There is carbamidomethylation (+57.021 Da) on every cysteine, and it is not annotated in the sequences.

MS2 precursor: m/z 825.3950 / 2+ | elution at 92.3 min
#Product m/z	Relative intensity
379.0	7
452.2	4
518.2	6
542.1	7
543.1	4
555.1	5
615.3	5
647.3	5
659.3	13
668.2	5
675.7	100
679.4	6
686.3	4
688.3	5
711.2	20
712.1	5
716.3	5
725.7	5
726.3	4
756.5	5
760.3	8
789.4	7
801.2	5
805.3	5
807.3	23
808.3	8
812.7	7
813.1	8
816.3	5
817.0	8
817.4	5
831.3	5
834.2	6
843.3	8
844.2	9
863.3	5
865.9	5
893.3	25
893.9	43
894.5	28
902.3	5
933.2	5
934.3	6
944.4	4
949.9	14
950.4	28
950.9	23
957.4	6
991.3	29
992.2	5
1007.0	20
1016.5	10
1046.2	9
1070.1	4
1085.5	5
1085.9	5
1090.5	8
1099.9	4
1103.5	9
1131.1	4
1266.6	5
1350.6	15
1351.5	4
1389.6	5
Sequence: DLAPYVGADLDVMDR
Reliability: 99%
Other candidates: none found
Modified residues: none
Chemical formula: C71H112N18O25S
Bonds covered: 7 of 14
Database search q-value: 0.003
Measured neutral mass: 1648.775 Da
Order not fixed by the main ion series: D1-L2, P4-Y5, L10-R15
Peak annotations: [(379.0, "b4-H2O"), (542.1, "b5-H2O"), (659.3, "b6"), (675.7, "y12(2+)"), (688.3, "a7"), (711.2, "y13(2+)"), (716.3, "b7"), (816.3, "precursor-H2O(2+)"), (863.3, "y7"), (902.3, "b9"), (934.3, "y8"), (991.3, "y9"), (992.2, "y9 M+1"), (1090.5, "y10"), (1350.6, "y12"), (1351.5, "y12 M+1")]

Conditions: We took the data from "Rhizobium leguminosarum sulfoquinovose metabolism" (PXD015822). The material is from Rhizobium cf. leguminosarum. Whole-cell lysates in SDS buffer, acetone precipitation, urea/thiourea resuspension, TCEP reduction, chloroacetamide alkylation, overnight trypsin digestion, C18 StageTip cleanup; label-free DDA on LTQ Orbitrap Elite. Experimental condition: material: whole cell lysate; treatment: sulfoquinovose. For digestion, trypsin was used. Acquisition details: instrument LTQ Orbitrap Elite, fragmentation CID. The fragment scans are low resolution (about ±0.5 m/z).